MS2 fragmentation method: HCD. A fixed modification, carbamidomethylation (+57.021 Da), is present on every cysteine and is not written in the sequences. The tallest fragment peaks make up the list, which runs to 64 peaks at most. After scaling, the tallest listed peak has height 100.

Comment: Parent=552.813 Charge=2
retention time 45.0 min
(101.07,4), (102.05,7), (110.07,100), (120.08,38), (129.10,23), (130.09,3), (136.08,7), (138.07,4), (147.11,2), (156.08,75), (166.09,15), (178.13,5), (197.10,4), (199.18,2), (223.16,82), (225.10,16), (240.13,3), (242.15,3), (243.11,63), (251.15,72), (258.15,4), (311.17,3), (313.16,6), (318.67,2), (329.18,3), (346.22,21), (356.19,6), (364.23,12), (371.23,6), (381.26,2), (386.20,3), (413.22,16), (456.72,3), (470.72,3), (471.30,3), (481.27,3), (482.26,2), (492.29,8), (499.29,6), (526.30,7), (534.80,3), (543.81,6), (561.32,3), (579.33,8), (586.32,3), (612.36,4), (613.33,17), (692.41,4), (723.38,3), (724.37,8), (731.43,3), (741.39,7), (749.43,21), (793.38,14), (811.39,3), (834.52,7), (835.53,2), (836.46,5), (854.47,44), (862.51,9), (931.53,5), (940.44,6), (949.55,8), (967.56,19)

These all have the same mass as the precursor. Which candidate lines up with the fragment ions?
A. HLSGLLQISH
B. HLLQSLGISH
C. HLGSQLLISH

HLLQSLGISH, candidate B.

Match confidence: confident, 99%
Assigned peaks: 101.07 Imm-Q, 110.07 Imm-H, 138.07 y1-H2O, 156.08 y1, 223.16 a2, 225.10 y2-H2O, 240.13 SLG-H2O internal, 242.15 LQ internal, 243.11 y2, 251.15 b2, 258.15 SLG internal, 329.18 LQS internal, 346.22 b3-H2O, 356.19 y3, 364.23 b3, 371.23 SLGI internal, 386.20 QSLG internal, 413.22 y4, 492.29 b4, 526.30 y5, 543.81 precursor-H2O(2+), 561.32 b5-H2O, 579.33 b5, 613.33 y6, 692.41 b6, 723.38 y7-H2O, 724.37 y7-NH3, 731.43 b7-H2O, 741.39 y7, 749.43 b7, 834.52 a8, 836.46 y8-H2O, 854.47 y8, 862.51 b8, 949.55 b9, 967.56 y9